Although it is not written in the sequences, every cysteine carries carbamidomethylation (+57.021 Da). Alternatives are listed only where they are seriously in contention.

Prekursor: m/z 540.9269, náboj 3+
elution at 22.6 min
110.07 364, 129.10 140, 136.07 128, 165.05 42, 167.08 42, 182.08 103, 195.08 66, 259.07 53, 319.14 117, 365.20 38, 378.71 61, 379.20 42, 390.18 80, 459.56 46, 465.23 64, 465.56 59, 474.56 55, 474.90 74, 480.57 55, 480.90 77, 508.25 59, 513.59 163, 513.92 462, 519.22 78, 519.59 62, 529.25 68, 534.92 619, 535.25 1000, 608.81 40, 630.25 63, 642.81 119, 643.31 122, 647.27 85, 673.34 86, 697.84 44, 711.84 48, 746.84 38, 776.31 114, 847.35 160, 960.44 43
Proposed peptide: QM[+15.9949]EKKLAEQEAHY, 0.99
PTMs: oxidation on M2
Explained intensity: 69%
Species: Homo sapiens
Observed mass: 1619.759 Da
Order not shown by the fragments: Q1-M2
Fragment annotation: 182.08: y1, 319.14: y2, 390.18: y3, 519.22: y4, 647.27: y5, 776.31: y6, 847.35: y7, 960.44: y8, 608.81: y10^2+, 673.34: y11^2+, 630.25: y5-NH3, 259.07: b2-NH3, 378.71: b6-H2O^2+, 379.20: b6-NH3^2+, 642.81: b11-H2O^2+, 643.31: b11-NH3^2+, 711.84: b12-NH3^2+, 519.59: prec-CH4SO^3+, 534.92: prec-H2O^3+, 535.25: prec-NH3^3+, 110.07: immonium H, 136.07: immonium Y

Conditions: Organism(s): Homo sapiens. Fragmentation: HCD.